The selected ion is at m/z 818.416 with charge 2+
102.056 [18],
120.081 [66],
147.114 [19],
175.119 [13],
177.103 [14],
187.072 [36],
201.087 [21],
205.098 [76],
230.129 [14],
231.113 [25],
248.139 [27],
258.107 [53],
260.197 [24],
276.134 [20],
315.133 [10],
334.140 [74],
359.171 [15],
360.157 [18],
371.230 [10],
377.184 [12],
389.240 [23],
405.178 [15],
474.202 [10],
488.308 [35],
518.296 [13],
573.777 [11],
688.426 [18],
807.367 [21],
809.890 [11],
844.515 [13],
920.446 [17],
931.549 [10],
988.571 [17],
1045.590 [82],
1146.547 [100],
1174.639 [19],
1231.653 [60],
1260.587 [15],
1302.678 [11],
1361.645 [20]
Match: FGEAGEGGSGVTVVELK, 0.99
Modified residues: none | Monoisotopic mass: 1634.8152 Da | Matched intensity: 67% | Cleavages seen: 13 of 16 | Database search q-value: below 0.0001 | Protein's organism: Bacillus subtilis
Fragment ions:
* 102.056 = imm E
* 120.081 = imm F
* 147.114 = y1
* 177.103 = a2
* 187.072 = internal-GE
* 201.087 = internal-EA
* 205.098 = b2
* 258.107 = internal-GEA
* 260.197 = y2
* 315.133 = internal-GEAG
* 334.140 = b3
* 371.230 = y3-H2O
* 377.184 = a4
* 389.240 = y3
* 405.178 = b4
* 488.308 = y4
* 688.426 = y6
* 844.515 = y8
* 931.549 = y9
* 988.571 = y10
* 1045.590 = y11
* 1174.639 = y12
* 1231.653 = y13

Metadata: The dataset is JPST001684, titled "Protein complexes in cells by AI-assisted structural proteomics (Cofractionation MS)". Derived from Bacillus subtilis subsp. subtilis str. 168. Conditions of this sample: strain: 168. The protease here was trypsin. The data come from Q Exactive.